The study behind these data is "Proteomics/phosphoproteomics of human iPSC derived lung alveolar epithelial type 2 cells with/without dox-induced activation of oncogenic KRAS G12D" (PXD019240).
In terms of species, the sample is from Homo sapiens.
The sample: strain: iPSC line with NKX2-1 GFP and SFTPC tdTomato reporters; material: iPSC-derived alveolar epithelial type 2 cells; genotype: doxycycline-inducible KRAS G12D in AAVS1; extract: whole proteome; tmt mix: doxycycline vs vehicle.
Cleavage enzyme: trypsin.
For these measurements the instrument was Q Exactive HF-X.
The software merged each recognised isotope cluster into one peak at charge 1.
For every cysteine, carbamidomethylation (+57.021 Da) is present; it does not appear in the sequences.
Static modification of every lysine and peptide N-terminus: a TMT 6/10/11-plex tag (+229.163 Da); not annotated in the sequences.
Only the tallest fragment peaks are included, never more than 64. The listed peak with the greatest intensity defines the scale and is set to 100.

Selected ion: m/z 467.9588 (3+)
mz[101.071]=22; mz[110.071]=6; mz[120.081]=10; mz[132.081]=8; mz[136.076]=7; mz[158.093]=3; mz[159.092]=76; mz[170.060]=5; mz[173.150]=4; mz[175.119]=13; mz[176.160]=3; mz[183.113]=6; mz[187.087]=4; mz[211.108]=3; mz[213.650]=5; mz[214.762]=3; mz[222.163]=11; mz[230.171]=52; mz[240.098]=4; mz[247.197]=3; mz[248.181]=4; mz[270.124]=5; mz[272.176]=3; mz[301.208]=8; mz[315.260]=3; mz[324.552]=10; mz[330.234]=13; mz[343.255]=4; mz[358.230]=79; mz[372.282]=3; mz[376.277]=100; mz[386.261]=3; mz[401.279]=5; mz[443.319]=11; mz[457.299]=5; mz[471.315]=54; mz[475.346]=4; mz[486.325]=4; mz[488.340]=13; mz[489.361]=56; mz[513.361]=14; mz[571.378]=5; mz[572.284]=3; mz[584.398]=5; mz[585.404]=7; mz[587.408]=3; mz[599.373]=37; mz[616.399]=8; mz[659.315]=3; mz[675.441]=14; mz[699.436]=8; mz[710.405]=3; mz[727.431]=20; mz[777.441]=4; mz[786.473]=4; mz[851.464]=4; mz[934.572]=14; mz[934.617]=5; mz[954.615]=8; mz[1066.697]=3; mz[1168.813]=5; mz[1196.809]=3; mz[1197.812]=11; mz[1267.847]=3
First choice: QIQQWIK [99%]
Modifications: only the fixed ones
Matched intensity: 67%
Backbone bonds with an ion: 6 of 6
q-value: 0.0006
From protein: Translation initiation factor IF-3, mitochondrial (MTIF3, Q9H2K0)
Protein positions: 178-184
Taxon: Homo sapiens
Fragment assignments:
- y1, 376.277
- b1, 358.230
- Imm-W, 159.092
- y2, 489.361
- b2, 471.315
- cleaved tag, 230.171
- b3, 599.373
- Imm-Q, 101.071
- b4, 727.431
- y3, 675.441
- a1, 330.234
- a2, 443.319
- a4, 699.436
- a3, 571.378
- y4-NH3, 786.473
- b4-NH3, 710.405